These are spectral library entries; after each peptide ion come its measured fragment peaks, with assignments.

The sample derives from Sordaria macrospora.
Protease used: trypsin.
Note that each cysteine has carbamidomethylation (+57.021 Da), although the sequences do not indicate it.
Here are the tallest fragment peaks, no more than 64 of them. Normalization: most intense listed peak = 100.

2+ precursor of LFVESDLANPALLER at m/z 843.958
120.077 17
175.119 12 y1
201.123 7 VE-CO internal
219.150 7 FV-CO internal
229.118 15 VE internal
233.165 52 a2
247.144 6 FV internal
261.160 83 b2
304.162 8 y2
314.098 3 ESD-H2O internal
315.206 1
316.149 8 VES internal
332.108 4 ESD internal
342.202 1
360.227 17 b3
376.185 6 FVE internal
413.164 3
417.247 13 y3
427.184 4
431.178 7 VESD internal
445.199 3
461.273 2 a4
489.270 9 b4
498.220 2
516.244 2
530.331 9 y4
544.262 1
558.282 4
574.257 2
578.243 3
594.332 2
597.286 2
601.366 4 y5
615.297 1
629.320 2
646.301 1
673.321 4 b6-H2O
681.386 4 y6-NH3
691.331 7 b6
698.419 87 y6
744.356 1
762.367 2
786.403 2 b7-H2O
794.438 1
795.432 4 y7-NH3
804.409 2 b7
812.462 72 y7
813.454 3
857.427 2
866.464 1 y8-NH3
875.447 2 b8
883.498 87 y8
894.456 2
989.496 2 b9
996.583 53 y9
1111.610 49 y10
1146.578 2
1180.626 4 y11-H2O
1198.646 100 y11
1199.622 4
1309.668 13 y12-H2O
1310.640 2
1327.678 88 y12
1426.749 45 y13
Certainty: firm

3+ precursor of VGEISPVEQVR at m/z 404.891
84.044 5 imm E-H2O
84.081 3
86.097 30 imm L/I
102.055 10 imm E
115.087 2
120.081 4
129.102 12 a2
136.076 3
147.113 4
158.093 3 y1-NH3
159.076 3 GE-CO internal
169.133 12 PV-CO internal
173.128 6 IS-CO internal
175.119 17 y1
187.071 7 GE internal
197.128 9 PV internal
199.181 7
201.123 5 IS internal
209.092 3
215.139 2
228.133 2 QV internal
234.626 2
240.096 5 EQ-H2O internal
254.150 2
257.161 5 y2-NH3
258.108 3 EQ internal
274.186 8 y2
278.162 2
286.140 9 b3
300.154 6 GEI internal
312.154 3
313.186 8
338.135 5
355.160 12
364.209 9 y6 2+
369.176 4
371.228 2 a4
373.172 6
383.190 3
385.219 4 y3-NH3
387.188 5 GEIS internal
399.222 2 b4
402.245 24 y3
403.237 2
423.224 4
458.265 5
468.244 16 b5-H2O
470.223 4
485.257 2
486.254 11 b5
513.278 17 y4-H2O
514.264 5 y4-NH3
517.265 5
531.290 100 y4
548.324 2
555.313 2 a6
565.294 2 b6-H2O
583.312 11 b6
630.356 22 y5
653.325 2
727.408 17 y6
758.438 2
814.438 9 y7
985.579 2
Certainty: firm

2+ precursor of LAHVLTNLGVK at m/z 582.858
84.081 7 imm K-NH3
86.097 20 imm L/I
101.071 4
102.055 3
110.071 42 imm H
120.081 5
129.102 15 y1-H2O
130.086 8 y1-NH3
136.075 6
138.066 5
145.097 9
147.113 15 y1
155.081 9
157.133 6 a2
171.112 4 LG internal
173.092 6
175.119 6
185.128 4 b2
187.107 9
199.144 6
200.103 7
209.103 10 AH internal
209.139 15 HV-CO internal
213.086 3
215.102 5
215.138 3 LT internal
217.081 3
231.096 7
237.134 18 HV internal
246.181 4 y2
270.108 17
283.141 3
288.118 17
303.203 7 y3
304.176 6 b3-H2O
308.171 6 AHV internal
322.186 52 b3
341.142 3
359.198 5
385.256 11
387.186 3
393.262 6 a4
412.180 3
416.285 6 y4
421.254 13 b4
490.797 60 y9 2+
522.311 4
526.317 11 y10 2+
530.332 5 y5
534.340 4 b5
565.340 5
631.379 18 y6
720.415 25
735.415 5
744.458 65 y7
749.428 4 b7
800.436 3
817.466 100
834.474 3
843.529 48 y8
854.441 3
919.537 7 b9
930.550 8
980.582 6 y9
Certainty: firm

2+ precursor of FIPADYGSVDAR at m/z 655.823
120.078 28
126.435 1
126.453 2
141.102 30 PA-CO internal
169.097 29 PA internal
175.119 6 y1
191.119 1
196.886 5
212.140 2
219.115 1
233.165 59 a2
246.156 64 y2
261.161 9 b2
276.135 1
284.124 38 PAD internal
288.203 1
301.789 1
317.176 1
361.182 4 y3
419.192 10
447.188 7 PADY internal
460.255 2 y4
504.207 3 PADYG internal
516.745 5 y10-H2O 2+
525.746 56 y10 2+
547.287 11 y5
604.306 40 y6
614.323 2
672.292 1
767.368 54 y7
784.420 2
805.339 14
864.373 2
882.396 84 y8
935.429 2 y9-H2O
953.432 54 y9
1050.487 100 y10
Certainty: firm